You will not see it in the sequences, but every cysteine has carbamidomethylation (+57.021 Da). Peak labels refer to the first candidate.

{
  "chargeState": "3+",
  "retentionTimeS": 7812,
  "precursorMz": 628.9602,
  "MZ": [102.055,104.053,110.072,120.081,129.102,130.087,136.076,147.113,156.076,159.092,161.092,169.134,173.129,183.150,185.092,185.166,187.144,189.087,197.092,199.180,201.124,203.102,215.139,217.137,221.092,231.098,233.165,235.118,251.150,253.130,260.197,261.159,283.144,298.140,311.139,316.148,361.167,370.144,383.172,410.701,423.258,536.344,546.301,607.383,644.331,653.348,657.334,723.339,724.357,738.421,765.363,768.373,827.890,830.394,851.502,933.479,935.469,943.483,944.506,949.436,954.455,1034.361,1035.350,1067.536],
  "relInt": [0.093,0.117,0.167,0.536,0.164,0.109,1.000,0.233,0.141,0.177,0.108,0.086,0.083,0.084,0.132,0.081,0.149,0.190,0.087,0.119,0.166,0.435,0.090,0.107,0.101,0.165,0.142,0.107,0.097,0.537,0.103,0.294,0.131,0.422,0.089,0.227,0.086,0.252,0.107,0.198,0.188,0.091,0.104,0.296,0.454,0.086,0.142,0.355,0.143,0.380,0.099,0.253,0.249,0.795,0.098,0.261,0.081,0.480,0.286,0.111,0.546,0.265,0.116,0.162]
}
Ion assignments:
  102.055 imm E
  104.053 imm M
  110.072 imm H
  129.102 y1-H2O+
  130.087 y1-NH3+
  136.076 imm Y
  147.113 y1+
  203.102 a2+
  231.098 b2+
  260.197 y2+
  423.258 y3+
  536.344 y4+
  607.383 y5+
  738.421 y6+
  827.890 y13++
  851.502 y7+
  1034.361 b8+
Possible peptides:
* TECN[Deamidated]HYNNIMALYLK, 0.40
* TECNHYNN[Deamidated]IMALYLK, 0.30
* TECNHYN[Deamidated]NIMALYLK, 0.30
Taxon: Homo sapiens; Measured neutral mass: 1883.859 Da

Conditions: Source organism: Homo sapiens. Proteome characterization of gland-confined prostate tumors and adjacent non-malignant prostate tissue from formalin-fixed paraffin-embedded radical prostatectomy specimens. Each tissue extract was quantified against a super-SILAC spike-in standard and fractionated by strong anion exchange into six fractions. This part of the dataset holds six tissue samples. The sample: material: FFPE prostate tissue; extract: whole cell protein extract; method: super-SILAC spike-in, SAX fractionation, Q Exactive. Enzymatic digestion was performed using trypsin. Dissociation method: HCD.